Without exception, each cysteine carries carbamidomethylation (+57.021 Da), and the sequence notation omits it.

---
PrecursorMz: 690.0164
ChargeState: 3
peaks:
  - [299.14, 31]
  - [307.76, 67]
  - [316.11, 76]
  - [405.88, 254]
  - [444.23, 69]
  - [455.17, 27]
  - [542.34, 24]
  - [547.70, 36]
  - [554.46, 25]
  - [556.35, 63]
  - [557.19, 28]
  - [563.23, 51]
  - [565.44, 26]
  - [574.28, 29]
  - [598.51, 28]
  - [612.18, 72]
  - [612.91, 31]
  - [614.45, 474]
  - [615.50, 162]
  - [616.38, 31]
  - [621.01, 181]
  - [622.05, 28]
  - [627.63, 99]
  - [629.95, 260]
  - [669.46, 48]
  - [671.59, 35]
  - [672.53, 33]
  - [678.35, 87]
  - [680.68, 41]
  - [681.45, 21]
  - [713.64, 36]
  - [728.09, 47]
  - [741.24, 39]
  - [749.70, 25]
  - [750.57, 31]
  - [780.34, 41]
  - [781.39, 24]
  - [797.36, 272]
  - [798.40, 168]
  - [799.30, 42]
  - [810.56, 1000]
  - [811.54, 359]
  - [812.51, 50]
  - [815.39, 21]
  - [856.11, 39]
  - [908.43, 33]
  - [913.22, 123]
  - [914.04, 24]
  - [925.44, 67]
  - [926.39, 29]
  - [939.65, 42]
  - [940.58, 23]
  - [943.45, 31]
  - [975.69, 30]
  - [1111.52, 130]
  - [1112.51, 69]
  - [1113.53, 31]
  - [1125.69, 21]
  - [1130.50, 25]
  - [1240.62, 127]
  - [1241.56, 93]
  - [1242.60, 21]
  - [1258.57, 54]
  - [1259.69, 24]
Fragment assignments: 614.45 -> y6 | 713.64 -> y7 | 810.56 -> y8 | 405.88 -> y8^2 | 939.65 -> y9 | 1125.69 -> y10 | 627.63 -> y11^2 | 856.11 -> y15^2 | 913.22 -> y16^2 | 815.39 -> b7 | 943.45 -> b8 | 1258.57 -> b10 | 629.95 -> b10^2 | 678.35 -> b11^2 | 728.09 -> b12^2 | 455.17 -> b4-H2O | 797.36 -> b7-H2O | 925.44 -> b8-H2O | 1111.52 -> b9-H2O | 1240.62 -> b10-H2O | 621.01 -> b10-H2O^2 | 615.50 -> y6+i | 798.40 -> b7-H2O+i | 811.54 -> y8+i | 940.58 -> y9+i | 1241.56 -> b10-H2O+i | 1259.69 -> b10+i
Sequences that fit:
- ENNDDNLKWEPVPVASLK (99%)
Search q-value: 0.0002; Protein match: RCC1-like domain-containing protein (CHLRE_12g498450v5, A8JGJ7); Residues: 366-383; Observed mass: 2067.027 Da

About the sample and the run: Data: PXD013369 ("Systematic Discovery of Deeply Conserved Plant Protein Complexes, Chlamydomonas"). In terms of species, the sample is from Chlamydomonas reinhardtii. Sample conditions: run type: fraction series; strain: UTEX 2337 (cell wall-less); material: whole cells; extract: nuclear extract (CelLytic PN kit); method: size exclusion fractionation (BioSep-SEC-s4000), Orbitrap Fusion; fraction: 27. Protease for the digest: trypsin. Fragment masses are of low resolution, good to about 0.5 m/z.